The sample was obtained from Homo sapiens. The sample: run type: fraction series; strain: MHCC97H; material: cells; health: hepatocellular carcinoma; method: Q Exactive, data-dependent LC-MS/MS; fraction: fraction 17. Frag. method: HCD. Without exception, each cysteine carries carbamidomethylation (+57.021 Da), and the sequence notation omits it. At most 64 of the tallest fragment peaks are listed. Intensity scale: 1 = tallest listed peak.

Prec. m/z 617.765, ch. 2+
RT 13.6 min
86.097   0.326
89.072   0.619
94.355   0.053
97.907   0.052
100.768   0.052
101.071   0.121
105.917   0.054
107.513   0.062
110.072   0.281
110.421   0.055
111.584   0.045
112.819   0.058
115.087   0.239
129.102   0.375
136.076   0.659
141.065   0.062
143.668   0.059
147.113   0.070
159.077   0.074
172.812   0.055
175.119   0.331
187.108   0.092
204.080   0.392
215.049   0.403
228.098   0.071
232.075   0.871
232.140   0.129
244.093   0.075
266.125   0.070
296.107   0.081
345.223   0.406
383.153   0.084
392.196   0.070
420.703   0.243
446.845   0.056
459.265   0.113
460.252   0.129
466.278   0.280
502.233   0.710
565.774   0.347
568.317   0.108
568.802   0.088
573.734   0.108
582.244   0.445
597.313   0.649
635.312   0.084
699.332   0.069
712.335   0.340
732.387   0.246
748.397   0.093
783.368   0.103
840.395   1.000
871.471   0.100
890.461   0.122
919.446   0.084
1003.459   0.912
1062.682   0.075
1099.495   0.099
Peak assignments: 86.097 (Imm-L/I); 110.072 (Imm-H); 136.076 (Imm-Y); 175.119 (y1); 204.080 (a2); 232.075 (b2); 232.140 (y2); 244.093 (internal GAD); 345.223 (y3); 392.196 (y7^2); 420.703 (y8^2); 460.252 (y4); 502.233 (y9^2); 573.734 (y10-17^2); 582.244 (y10^2); 597.313 (y5); 712.335 (y6); 783.368 (y7); 840.395 (y8); 1003.459 (y9)
Interpretation: ACYGADHDLGR (99%)
Modifications: only the fixed ones | Monoisotopic mass: 1233.5197 Da | Cleavages seen: 10 of 10 | Source protein: All-trans-retinol 13,14-reductase (RETSAT, Q6NUM9) | Location: 533-543 | Observed mass: 1233.515 Da | Residues whose order the peaks leave open: none